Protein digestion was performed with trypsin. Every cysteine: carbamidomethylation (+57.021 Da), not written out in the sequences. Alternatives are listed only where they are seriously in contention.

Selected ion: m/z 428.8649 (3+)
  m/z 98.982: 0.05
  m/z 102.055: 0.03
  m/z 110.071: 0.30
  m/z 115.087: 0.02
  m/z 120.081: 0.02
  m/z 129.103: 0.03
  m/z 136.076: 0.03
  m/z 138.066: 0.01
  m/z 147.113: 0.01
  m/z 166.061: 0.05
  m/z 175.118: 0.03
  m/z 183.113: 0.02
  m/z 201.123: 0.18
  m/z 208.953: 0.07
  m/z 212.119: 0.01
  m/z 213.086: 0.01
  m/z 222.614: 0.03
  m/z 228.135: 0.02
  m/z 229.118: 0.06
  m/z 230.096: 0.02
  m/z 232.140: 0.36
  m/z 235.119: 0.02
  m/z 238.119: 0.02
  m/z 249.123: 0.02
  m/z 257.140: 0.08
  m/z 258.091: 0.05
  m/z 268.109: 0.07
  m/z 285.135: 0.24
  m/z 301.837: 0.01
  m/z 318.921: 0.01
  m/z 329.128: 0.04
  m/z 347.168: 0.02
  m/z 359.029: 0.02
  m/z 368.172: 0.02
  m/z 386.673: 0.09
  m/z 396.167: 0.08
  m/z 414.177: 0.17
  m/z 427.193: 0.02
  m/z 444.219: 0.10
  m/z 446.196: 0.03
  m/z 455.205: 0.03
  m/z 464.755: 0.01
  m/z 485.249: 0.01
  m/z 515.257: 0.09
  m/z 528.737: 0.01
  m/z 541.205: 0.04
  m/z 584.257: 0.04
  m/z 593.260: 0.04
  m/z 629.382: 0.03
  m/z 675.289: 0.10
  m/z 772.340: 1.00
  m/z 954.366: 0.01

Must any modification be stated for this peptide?
The answer is no.

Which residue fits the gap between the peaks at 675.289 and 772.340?
The difference is 97.051, which corresponds to proline (P), residue mass 97.053.

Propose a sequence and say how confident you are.
#1 VEFHPCAPDGR, probability 99%

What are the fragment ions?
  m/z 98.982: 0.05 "?"
  m/z 102.055: 0.03 "imm. E"
  m/z 110.071: 0.30 "imm. H"
  m/z 115.087: 0.02 "?"
  m/z 120.081: 0.02 "imm. F"
  m/z 129.103: 0.03 "?"
  m/z 136.076: 0.03 "?"
  m/z 138.066: 0.01 "?"
  m/z 147.113: 0.01 "?"
  m/z 166.061: 0.05 "?"
  m/z 175.118: 0.03 "y1"
  m/z 183.113: 0.02 "?"
  m/z 201.123: 0.18 "a2"
  m/z 208.953: 0.07 "?"
  m/z 212.119: 0.01 "?"
  m/z 213.086: 0.01 "int PD"
  m/z 222.614: 0.03 "y4(2+)"
  m/z 228.135: 0.02 "?"
  m/z 229.118: 0.06 "b2"
  m/z 230.096: 0.02 "int PC-28"
  m/z 232.140: 0.36 "y2"
  m/z 235.119: 0.02 "int HP"
  m/z 238.119: 0.02 "?"
  m/z 249.123: 0.02 "y5-18(2+)"
  m/z 257.140: 0.08 "int FH-28"
  m/z 258.091: 0.05 "int PC"
  m/z 268.109: 0.07 "?"
  m/z 285.135: 0.24 "int FH"
  m/z 301.837: 0.01 "?"
  m/z 318.921: 0.01 "?"
  m/z 329.128: 0.04 "int PCA"
  m/z 347.168: 0.02 "y3"
  m/z 359.029: 0.02 "?"
  m/z 368.172: 0.02 "?"
  m/z 386.673: 0.09 "y7(2+)"
  m/z 396.167: 0.08 "int EFH-18"
  m/z 414.177: 0.17 "int EFH"
  m/z 427.193: 0.02 "y4-17"
  m/z 444.219: 0.10 "y4"
  m/z 446.196: 0.03 "y8-18(2+)"
  m/z 455.205: 0.03 "y8(2+)"
  m/z 464.755: 0.01 "?"
  m/z 485.249: 0.01 "?"
  m/z 515.257: 0.09 "y5"
  m/z 528.737: 0.01 "y9(2+)"
  m/z 541.205: 0.04 "int PCAPD"
  m/z 584.257: 0.04 "y10-18(2+)"
  m/z 593.260: 0.04 "y10(2+)"
  m/z 629.382: 0.03 "?"
  m/z 675.289: 0.10 "y6"
  m/z 772.340: 1.00 "y7"
  m/z 954.366: 0.01 "?"